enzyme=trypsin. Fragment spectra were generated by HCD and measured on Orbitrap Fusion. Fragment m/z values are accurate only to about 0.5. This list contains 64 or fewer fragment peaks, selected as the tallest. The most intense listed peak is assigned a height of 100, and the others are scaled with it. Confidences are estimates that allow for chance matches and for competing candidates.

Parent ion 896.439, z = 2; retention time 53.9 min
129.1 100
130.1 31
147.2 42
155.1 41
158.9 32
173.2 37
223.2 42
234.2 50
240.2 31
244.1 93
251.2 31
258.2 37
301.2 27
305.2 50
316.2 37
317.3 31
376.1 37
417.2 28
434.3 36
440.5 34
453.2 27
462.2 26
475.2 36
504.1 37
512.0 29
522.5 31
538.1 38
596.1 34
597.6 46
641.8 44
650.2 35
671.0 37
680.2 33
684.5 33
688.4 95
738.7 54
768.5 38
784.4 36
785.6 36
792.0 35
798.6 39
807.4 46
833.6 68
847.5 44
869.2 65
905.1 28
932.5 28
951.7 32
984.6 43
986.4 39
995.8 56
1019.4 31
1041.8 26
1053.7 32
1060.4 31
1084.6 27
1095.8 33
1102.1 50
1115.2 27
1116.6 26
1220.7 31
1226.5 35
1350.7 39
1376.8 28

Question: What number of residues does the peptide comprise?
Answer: It contains 16 residues.

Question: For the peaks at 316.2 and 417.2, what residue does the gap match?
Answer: Gap of 101.0 observed, consistent with residue mass 101.0 for threonine (T).

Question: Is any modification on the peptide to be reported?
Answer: No reportable modification.

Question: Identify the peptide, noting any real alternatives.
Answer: WETPYMHSLATVAASK
Estimated confidence: 0.99

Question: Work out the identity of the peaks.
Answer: 147.2 is y1, 234.2 is y2, 305.2 is y3, 376.1 is y4, 475.2 is y5, 847.5 is y9, 984.6 is y10, 688.4 is y13^2, 316.2 is b2, 417.2 is b3, 129.1 is y1-H2O

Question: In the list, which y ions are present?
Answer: y1, y2, y3, y4, y5, y9, y10 and y13.

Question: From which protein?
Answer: Guanidinoacetate N-methyltransferase A (gamt-a, Q7ZXG7), residues 42 to 57 (not unique: other genes encoding it, 2).